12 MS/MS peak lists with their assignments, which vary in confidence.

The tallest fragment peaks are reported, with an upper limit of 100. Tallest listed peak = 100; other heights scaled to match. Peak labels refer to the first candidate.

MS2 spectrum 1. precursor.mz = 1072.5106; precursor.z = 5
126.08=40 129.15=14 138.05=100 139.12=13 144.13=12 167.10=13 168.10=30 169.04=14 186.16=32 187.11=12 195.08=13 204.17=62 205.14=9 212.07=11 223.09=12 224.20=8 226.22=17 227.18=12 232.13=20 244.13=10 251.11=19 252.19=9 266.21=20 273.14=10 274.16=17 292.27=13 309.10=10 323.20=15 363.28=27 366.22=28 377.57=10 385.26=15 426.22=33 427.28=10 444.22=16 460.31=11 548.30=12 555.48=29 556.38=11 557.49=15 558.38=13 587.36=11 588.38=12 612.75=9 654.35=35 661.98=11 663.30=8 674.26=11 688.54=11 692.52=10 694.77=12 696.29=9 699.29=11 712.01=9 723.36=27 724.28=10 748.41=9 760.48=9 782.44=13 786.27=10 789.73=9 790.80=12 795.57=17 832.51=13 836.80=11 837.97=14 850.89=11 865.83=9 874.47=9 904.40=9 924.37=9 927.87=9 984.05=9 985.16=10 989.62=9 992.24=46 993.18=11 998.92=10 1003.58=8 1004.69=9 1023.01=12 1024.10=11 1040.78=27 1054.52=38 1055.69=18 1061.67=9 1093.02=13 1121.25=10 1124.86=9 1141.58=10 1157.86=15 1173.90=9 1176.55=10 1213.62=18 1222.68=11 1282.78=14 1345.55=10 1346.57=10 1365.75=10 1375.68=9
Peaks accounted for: -
Candidate sequences: unknown

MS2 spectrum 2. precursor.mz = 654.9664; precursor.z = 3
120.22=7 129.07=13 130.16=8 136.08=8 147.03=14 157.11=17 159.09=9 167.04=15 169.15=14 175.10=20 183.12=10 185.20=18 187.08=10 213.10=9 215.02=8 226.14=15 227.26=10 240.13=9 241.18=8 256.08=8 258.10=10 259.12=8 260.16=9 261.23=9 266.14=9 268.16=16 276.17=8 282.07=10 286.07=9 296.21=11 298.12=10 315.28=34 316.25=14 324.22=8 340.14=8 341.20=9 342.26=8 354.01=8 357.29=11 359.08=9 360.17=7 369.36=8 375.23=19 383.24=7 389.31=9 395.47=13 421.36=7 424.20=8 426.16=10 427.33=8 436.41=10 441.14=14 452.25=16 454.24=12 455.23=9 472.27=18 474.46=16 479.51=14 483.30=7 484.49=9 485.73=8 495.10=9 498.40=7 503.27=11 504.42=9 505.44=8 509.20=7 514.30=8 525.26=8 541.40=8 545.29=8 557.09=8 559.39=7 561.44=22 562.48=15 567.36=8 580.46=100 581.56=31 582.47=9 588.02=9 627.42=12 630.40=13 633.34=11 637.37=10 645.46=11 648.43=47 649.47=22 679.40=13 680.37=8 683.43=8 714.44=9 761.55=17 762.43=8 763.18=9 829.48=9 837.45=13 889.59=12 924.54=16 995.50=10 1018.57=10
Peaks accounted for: [(175.10, "y1 +R"), (276.17, "y2 +T"), (375.23, "y3 +V"), (474.46, "y4 +V"), (561.44, "y5 +S"), (648.43, "y6 +S"), (761.55, "y7 +I"), (889.59, "y8 +Q"), (1018.57, "y9 +E"), (557.09, "b5"), (324.22, "b3-H2O"), (157.11, "b2-H3PO4 or y1-H2O"), (649.47, "y6 iso1"), (762.43, "y7 iso1")]
Candidate sequences: {"SS[Phospho]SSQGSLMEQISSVVTR": "possible, 50%", "S[Phospho]SSSQGSLMEQISSVVTR": "unlikely, 30%", "SSS[Phospho]SQGSLMEQISSVVTR": "unlikely, 5%", "SSSS[Phospho]QGSLMEQISSVVTR": "unlikely, 5%"}
The fragments leave the site open.

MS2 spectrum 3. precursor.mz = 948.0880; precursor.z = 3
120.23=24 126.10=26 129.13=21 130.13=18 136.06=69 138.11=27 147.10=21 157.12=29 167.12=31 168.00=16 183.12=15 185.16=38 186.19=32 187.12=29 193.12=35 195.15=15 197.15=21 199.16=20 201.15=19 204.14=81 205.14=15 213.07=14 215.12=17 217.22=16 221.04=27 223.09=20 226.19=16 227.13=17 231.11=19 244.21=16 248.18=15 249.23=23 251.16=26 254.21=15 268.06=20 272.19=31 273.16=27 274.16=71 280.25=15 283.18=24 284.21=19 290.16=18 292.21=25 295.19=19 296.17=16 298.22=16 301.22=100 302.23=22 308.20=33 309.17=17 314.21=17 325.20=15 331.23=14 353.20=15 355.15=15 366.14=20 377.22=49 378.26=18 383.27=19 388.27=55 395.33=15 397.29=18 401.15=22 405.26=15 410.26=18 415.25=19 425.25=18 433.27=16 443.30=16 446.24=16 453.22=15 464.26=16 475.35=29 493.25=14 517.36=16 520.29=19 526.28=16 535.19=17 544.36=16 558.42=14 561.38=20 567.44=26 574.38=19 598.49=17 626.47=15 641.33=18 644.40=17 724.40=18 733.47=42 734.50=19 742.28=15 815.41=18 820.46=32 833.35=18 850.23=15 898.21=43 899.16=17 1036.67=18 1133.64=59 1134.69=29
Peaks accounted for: [(147.10, "y1 +K"), (204.14, "y2 +G"), (301.22, "y3 +P"), (388.27, "y4 +S"), (733.47, "y7 +PTF"), (820.46, "y8 +S"), (1036.67, "y10 +SE"), (1133.64, "y11 +P"), (221.04, "b2 +GY"), (308.20, "b3 +S"), (129.13, "y1-H2O"), (283.18, "y3-H2O"), (517.36, "y5-H2O"), (290.16, "b3-H2O"), (453.22, "b4-H2O"), (193.12, "a2"), (120.23, "F immonium"), (136.06, "Y immonium"), (734.50, "y7 iso1"), (1134.69, "y11 iso1")]
Candidate sequences: {"GYSYFTGSSPPLS[Phospho]PSTPSESPTFSPGK": "unlikely, 35%", "GYSYFTGSSPPLSPST[Phospho]PSESPTFSPGK": "unlikely, 30%", "GYSYFTGSSPPLSPS[Phospho]TPSESPTFSPGK": "unlikely, 15%", "GYSYFTGSS[Phospho]PPLSPSTPSESPTFSPGK": "unlikely, 10%"}
The fragments leave the site open.

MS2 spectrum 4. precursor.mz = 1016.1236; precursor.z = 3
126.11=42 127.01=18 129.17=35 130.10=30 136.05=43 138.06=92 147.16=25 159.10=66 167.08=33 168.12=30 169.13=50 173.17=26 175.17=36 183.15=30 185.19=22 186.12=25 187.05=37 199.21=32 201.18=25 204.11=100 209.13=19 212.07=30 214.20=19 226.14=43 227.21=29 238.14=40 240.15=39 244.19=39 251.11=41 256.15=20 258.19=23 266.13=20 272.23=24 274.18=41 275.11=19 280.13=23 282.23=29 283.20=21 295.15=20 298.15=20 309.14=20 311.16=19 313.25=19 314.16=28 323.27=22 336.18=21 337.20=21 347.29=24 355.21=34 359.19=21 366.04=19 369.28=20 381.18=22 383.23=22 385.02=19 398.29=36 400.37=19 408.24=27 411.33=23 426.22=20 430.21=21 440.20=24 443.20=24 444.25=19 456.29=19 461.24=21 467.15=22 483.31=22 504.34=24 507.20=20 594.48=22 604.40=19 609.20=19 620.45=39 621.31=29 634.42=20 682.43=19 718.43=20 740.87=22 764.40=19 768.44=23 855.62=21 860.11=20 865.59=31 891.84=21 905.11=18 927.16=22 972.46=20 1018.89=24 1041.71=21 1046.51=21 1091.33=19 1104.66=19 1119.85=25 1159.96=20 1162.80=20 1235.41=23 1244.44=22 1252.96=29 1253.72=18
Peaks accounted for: -
Candidate sequences: no reliable match

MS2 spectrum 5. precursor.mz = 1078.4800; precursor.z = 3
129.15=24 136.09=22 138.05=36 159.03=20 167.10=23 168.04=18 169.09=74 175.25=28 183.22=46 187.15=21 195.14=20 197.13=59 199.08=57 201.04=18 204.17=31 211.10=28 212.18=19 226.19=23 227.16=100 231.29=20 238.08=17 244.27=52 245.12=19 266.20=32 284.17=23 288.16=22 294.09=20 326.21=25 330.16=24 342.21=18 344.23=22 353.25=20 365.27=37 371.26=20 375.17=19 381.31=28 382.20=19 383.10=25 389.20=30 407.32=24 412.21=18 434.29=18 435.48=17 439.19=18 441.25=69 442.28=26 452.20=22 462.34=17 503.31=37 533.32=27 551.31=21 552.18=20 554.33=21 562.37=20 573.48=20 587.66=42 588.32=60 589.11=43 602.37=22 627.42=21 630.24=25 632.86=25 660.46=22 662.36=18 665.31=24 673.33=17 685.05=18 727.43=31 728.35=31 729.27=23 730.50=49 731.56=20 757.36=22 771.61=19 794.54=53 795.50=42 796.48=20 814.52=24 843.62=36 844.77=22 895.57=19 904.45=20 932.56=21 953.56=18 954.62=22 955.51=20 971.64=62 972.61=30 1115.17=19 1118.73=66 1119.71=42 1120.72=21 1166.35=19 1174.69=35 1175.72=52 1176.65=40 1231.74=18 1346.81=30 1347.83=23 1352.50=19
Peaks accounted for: [(175.25, "y1 +R"), (288.16, "y2 +L"), (602.37, "y5 +VNT"), (730.50, "y6 +Q"), (843.62, "y7 +L"), (971.64, "y8 +Q"), (1118.73, "y9 +F"), (1231.74, "y10 +L"), (1346.81, "y11 +D"), (389.20, "b4"), (954.62, "y8-NH3"), (371.26, "b4-H2O or y3-H2O"), (503.31, "y4 or b6"), (731.56, "y6 iso1"), (844.77, "y7 iso1"), (972.61, "y8 iso1"), (1119.71, "y9 iso1"), (1347.83, "y11 iso1")]
Candidate sequences: {"ASDDGGDS[Phospho]PEHDADIPEVDLFQLQVNTLR": "likely, 70%", "AS[Phospho]DDGGDSPEHDADIPEVDLFQLQVNTLR": "unlikely, 30%"}
The fragments leave the site open.

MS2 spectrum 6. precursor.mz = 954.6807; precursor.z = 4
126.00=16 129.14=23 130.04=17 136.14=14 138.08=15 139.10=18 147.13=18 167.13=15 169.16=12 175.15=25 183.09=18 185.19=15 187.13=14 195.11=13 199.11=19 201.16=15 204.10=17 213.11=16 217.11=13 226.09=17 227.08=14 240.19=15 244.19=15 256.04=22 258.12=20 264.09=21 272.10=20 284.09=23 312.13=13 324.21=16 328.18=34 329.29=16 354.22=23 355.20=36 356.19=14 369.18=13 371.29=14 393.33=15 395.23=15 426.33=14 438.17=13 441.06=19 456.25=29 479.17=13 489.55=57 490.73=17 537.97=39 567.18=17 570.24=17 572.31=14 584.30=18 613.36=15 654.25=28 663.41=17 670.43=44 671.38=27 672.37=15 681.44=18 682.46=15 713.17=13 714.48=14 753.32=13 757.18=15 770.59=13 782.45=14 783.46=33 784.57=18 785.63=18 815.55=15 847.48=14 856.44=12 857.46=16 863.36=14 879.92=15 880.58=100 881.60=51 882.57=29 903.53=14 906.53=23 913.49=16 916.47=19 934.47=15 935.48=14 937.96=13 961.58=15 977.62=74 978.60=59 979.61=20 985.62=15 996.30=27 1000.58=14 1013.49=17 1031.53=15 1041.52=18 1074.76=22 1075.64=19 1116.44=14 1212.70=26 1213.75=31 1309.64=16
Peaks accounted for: -
Candidate sequences: unassigned

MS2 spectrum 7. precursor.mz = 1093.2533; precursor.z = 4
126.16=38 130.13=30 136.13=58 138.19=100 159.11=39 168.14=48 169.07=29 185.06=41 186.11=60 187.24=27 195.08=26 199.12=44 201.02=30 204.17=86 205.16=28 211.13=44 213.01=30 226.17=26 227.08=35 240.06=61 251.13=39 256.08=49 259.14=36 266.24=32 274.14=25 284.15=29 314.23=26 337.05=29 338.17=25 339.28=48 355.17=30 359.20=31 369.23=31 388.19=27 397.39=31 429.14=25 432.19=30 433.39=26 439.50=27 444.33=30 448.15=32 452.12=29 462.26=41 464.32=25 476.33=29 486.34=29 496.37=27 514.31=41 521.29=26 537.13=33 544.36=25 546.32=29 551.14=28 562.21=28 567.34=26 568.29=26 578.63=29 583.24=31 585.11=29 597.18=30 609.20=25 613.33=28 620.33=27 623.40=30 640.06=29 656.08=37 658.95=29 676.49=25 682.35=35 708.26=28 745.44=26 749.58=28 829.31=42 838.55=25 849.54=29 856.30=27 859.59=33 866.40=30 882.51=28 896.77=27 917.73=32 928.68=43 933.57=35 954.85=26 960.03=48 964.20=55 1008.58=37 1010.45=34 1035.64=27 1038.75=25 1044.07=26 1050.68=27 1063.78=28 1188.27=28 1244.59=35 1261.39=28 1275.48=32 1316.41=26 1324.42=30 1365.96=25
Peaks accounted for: -
Candidate sequences: no peptide assigned

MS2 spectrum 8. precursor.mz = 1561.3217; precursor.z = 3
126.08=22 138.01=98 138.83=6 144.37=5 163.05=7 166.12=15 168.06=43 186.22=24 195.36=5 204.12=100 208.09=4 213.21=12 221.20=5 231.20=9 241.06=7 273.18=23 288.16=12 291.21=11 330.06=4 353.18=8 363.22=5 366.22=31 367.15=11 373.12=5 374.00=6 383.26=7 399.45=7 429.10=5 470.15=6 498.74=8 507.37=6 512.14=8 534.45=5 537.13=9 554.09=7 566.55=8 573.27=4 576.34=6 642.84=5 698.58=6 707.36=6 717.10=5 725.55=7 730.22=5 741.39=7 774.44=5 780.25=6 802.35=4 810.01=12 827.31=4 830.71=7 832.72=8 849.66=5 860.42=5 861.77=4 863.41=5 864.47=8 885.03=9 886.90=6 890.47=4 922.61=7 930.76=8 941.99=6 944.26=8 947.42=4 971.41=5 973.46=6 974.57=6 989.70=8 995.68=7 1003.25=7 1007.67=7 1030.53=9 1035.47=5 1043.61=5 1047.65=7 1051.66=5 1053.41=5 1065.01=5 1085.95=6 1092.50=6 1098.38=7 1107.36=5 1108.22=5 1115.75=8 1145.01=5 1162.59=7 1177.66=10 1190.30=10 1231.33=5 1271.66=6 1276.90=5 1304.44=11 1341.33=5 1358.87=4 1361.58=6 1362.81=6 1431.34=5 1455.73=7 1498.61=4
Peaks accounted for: -
Candidate sequences: no reliable match

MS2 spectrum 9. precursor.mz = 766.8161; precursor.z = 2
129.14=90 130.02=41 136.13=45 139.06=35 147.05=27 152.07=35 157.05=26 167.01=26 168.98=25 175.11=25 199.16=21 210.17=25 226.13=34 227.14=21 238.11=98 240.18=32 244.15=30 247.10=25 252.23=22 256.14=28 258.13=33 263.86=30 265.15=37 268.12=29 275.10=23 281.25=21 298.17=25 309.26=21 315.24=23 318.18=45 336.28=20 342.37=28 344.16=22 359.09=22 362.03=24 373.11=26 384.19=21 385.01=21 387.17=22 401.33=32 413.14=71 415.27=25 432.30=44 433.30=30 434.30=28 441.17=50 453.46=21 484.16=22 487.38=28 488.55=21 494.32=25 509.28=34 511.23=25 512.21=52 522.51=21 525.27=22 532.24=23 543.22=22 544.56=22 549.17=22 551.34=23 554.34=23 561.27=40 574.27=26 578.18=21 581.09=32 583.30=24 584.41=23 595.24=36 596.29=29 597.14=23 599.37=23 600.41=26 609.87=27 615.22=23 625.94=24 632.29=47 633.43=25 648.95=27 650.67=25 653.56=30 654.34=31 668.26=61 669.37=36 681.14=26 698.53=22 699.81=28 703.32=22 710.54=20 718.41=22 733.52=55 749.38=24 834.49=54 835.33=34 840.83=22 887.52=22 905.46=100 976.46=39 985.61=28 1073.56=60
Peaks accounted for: [(147.05, "y1 +K"), (318.18, "y4 +GGG"), (432.30, "y5 +N"), (561.27, "y6 +E"), (632.29, "y7 +A"), (733.52, "y8 +T"), (834.49, "y9 +T"), (905.46, "y10 +A"), (453.46, "y10++"), (976.46, "y11 +A"), (1073.56, "y12 +P"), (129.14, "y1-H2O"), (244.15, "y3-NH3"), (415.27, "y5-NH3"), (275.10, "b2-H2O"), (265.15, "a2"), (136.13, "Y immonium"), (633.43, "y7 iso1"), (835.33, "y9 iso1")]
Candidate sequences: {"EYS[Phospho]PAATTAENGGGK": "confident, 98%"}
Molecular formula: C60H94N17O28P
Monoisotopic mass: 1531.6192 Da
Cleavages seen: 10 of 14

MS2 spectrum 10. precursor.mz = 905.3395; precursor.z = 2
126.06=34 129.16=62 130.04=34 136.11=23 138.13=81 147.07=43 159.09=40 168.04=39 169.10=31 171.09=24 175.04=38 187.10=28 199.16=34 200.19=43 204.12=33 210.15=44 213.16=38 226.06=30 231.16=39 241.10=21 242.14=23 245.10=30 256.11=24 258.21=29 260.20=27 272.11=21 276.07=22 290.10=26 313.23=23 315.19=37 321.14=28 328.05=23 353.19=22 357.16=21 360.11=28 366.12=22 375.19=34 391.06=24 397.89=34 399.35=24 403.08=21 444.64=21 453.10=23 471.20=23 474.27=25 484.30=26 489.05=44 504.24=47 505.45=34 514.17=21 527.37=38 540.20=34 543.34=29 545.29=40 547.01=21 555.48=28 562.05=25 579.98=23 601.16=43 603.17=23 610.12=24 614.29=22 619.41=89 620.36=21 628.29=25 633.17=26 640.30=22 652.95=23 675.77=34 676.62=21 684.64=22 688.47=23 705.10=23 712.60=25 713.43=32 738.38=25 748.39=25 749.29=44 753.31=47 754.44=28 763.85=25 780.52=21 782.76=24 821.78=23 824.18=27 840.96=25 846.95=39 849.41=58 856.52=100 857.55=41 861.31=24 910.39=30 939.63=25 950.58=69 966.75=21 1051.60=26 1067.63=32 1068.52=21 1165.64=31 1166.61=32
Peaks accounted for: [(147.07, "y1 +K"), (260.20, "y2 +L"), (504.24, "y4 +ED"), (619.41, "y5 +D"), (748.39, "y6 +E"), (849.41, "y7 +T"), (950.58, "y8 +T"), (1051.60, "y9 +T"), (1165.64, "y10 +N"), (129.16, "y1-H2O"), (242.14, "y2-H2O"), (514.17, "a5"), (357.16, "b4-H2O or y3-H2O"), (375.19, "y3 or b4"), (856.52, "p-H3PO4++"), (620.36, "y5 iso1")]
Candidate sequences: {"GSTES[Phospho]CNTTTEDEDLK": "likely, 65%", "GST[Phospho]ESCNTTTEDEDLK": "unlikely, 25%", "GS[Phospho]TESCNTTTEDEDLK": "unlikely, 10%"}
The fragments leave the site open.

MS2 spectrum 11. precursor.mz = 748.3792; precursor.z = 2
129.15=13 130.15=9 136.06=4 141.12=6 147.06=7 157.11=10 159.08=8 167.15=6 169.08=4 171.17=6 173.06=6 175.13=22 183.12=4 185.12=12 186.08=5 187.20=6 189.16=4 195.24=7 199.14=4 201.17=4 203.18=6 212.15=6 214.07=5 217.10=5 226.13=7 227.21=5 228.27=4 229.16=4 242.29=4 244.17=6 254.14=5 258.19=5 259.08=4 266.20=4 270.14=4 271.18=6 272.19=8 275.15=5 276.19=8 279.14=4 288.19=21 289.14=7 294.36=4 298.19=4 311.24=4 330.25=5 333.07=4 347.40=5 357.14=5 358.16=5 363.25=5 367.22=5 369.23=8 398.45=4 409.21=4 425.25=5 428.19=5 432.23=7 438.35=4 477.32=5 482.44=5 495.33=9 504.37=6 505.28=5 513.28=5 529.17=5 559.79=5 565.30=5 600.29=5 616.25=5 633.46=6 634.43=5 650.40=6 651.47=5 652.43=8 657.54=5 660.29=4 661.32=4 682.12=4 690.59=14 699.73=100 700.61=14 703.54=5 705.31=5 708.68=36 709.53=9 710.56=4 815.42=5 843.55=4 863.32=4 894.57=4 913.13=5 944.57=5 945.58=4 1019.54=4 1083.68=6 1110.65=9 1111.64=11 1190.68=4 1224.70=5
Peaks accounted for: [(175.13, "y1 +R"), (288.19, "y2 +I"), (504.37, "y4 +SE"), (633.46, "y5 +E"), (185.12, "b2 +LA"), (298.19, "b3 +I"), (863.32, "b7"), (271.18, "y2-NH3"), (616.25, "y5-NH3"), (815.42, "y7-H3PO4"), (944.57, "y8-H3PO4"), (167.15, "b2-H2O"), (565.30, "b5-H2O"), (652.43, "b6-H3PO4"), (894.57, "b8-H3PO4"), (1110.65, "b10-H3PO4"), (157.11, "a2 or y1-H2O"), (699.73, "p-H3PO4++")]
Candidate sequences: {"LAIRES[Phospho]IESEIR": "confident, 98%"}
Molecular formula: C60H107N18O24P
Monoisotopic mass: 1494.7443 Da
Cleavages seen: 6 of 11

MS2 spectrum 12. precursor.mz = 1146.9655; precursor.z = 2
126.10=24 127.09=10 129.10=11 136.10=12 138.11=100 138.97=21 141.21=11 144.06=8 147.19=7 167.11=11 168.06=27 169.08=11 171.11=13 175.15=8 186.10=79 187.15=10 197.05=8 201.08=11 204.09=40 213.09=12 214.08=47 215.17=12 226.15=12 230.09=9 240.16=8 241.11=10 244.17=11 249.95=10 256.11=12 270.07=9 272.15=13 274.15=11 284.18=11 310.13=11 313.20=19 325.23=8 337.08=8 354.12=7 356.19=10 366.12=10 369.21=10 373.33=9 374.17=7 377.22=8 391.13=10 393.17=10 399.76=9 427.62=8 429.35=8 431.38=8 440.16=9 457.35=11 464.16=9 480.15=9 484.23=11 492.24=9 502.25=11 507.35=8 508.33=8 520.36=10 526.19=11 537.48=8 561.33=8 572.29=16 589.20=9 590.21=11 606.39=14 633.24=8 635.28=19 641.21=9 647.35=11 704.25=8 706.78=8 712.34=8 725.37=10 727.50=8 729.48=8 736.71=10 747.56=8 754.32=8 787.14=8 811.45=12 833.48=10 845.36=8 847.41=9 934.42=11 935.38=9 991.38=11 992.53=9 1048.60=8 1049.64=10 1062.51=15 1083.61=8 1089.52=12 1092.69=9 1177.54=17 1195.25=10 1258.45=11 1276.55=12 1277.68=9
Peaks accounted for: -
Candidate sequences: none found

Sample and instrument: Species sampled: Mus musculus. The instrument in this experiment was Orbitrap Fusion Lumos. Fragment m/z values are accurate only to about 0.5.